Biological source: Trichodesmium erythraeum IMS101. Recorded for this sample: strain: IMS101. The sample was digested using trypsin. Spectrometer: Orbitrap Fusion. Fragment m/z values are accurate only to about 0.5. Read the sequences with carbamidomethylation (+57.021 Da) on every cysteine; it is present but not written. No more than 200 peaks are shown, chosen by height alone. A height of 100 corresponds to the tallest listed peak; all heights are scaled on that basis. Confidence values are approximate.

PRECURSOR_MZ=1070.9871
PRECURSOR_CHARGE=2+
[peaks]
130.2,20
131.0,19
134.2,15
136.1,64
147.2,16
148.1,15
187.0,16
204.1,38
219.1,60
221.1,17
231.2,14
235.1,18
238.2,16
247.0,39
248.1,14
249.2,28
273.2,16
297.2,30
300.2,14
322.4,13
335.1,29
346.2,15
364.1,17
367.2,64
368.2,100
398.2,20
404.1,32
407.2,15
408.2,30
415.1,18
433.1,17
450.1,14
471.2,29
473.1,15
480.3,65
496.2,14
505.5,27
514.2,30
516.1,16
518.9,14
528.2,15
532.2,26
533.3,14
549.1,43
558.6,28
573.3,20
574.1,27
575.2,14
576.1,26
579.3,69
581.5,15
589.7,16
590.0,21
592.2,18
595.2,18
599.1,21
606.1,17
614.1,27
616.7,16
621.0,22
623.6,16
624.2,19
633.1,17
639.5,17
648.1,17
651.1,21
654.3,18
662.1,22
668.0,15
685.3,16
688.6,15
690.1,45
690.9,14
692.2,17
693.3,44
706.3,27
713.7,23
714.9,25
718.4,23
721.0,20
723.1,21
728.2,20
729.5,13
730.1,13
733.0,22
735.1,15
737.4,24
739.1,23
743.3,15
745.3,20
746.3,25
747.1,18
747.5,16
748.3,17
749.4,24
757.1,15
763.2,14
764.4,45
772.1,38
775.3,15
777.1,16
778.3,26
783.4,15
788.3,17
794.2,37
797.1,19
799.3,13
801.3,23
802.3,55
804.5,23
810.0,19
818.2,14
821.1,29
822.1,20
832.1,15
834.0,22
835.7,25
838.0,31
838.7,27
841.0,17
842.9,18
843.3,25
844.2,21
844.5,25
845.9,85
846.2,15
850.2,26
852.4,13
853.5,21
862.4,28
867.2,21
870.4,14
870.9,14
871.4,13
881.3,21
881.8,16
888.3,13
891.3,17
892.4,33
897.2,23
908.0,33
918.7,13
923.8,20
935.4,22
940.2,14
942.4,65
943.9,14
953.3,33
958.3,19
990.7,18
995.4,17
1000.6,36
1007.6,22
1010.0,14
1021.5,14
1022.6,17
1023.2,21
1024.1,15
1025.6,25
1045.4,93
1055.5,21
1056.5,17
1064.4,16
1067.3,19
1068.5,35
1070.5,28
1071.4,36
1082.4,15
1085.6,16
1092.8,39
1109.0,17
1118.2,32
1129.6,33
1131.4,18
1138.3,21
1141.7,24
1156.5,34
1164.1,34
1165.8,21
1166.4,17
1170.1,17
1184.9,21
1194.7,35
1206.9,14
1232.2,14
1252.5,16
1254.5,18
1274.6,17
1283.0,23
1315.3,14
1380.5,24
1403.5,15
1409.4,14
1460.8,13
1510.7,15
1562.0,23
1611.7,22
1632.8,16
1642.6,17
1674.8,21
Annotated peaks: 147.2 [y1], 204.1 [y2], 367.2 [y3], 480.3 [y4], 579.3 [y5], 764.4 [y7], 892.4 [y8], 1055.5 [y9], 1156.5 [y10], 1674.8 [y14], 838.0 [y14 2+], 247.0 [b2], 870.4 [b7], 1254.5 [y11-NH3], 852.4 [b7-H2O], 219.1 [a2], 136.1 [immonium Y], 1056.5 [y9 M+1]
Shortlist:
* FVYGDCQDTYQGQVIYGK, probability 99%
Modifications: only the fixed ones; Elemental formula: C96H137N23O31S; Monoisotopic mass: 2139.9572 Da; Explained intensity: 14%; Precursor neutral mass: 2139.960 Da